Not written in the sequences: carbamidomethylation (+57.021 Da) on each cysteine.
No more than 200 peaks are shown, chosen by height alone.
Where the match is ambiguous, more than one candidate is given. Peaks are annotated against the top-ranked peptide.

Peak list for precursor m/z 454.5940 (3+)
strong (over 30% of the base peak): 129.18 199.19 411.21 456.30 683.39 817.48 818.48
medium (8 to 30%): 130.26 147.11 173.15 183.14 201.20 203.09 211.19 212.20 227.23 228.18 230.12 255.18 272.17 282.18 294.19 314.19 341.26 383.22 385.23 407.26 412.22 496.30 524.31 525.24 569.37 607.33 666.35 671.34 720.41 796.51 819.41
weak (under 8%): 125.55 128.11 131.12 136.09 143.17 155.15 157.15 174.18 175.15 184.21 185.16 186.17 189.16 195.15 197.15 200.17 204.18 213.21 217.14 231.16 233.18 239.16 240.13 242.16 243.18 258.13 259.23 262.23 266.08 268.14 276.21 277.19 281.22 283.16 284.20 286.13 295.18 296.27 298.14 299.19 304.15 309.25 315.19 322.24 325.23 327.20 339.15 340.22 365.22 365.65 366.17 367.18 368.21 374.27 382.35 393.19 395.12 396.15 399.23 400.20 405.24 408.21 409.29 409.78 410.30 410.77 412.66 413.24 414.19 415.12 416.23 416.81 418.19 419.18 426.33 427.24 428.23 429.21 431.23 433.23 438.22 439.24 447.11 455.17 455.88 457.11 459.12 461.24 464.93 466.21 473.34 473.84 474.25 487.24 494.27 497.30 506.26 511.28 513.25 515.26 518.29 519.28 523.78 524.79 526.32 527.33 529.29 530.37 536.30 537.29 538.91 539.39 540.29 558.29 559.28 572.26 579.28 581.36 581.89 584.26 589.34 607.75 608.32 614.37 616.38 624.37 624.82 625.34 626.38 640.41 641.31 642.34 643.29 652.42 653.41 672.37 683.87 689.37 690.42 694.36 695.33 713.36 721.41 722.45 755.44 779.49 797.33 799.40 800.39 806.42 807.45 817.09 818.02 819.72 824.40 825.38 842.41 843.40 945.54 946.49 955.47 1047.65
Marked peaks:
* 129.18 = y1-H2O
* 147.11 = y1
* 173.15 = a2
* 183.14 = b2-H2O
* 201.20 = b2
* 294.19 = y2
* 298.14 = b3-H2O
* 399.23 = b4-H2O
* 407.26 = y3
* 408.21 = y3 isotope
* 518.29 = y4-H2O
* 524.31 = y9++
* 536.30 = y4
* 537.29 = y4 isotope
* 607.33 = y5
* 720.41 = y6
* 755.44 = b7
* 817.48 = y7
* 945.54 = y8
* 955.47 = b9
Candidate peptides:
* LSDTKPLAEIFK 99%
PTMs: none | Elemental formula: C63H104N14O19 | Monoisotopic mass: 1360.7602 Da | Share of listed intensity explained: 26% | Bonds covered: 10 of 11 | Protein: UDP-glucose 4-epimerase (Tery_4630, Q10VX2) | Observed mass: 1360.760 Da | Stretches of unproven order: L1-S2

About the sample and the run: Sample species: Trichodesmium erythraeum IMS101. Sample details: strain: IMS101. Digest: trypsin. Mass spectrometer: Orbitrap Fusion. Low-resolution MS/MS; allow 0.5 m/z on fragment masses.